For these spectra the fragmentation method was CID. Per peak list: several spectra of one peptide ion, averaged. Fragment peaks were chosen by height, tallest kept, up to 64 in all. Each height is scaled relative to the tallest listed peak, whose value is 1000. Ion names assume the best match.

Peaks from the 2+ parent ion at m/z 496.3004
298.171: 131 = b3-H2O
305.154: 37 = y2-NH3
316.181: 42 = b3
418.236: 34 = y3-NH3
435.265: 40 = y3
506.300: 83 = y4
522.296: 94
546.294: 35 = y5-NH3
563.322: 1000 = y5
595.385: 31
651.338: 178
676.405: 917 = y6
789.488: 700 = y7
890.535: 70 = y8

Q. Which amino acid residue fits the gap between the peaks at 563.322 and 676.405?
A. The gap equals 113.083 and corresponds to leucine or isoleucine (L/I), which has a residue mass of 113.084.

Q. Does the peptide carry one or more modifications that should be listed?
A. No, none to report.

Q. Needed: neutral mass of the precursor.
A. 990.586 Da, found by subtracting 1.00728 from the m/z and multiplying the difference by 2.

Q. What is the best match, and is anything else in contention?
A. TTLIGALFR, firm

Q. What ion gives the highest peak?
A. The peak at m/z 563.322 comes from y5, that is, the last 5 residues (GALFR), charge 1+.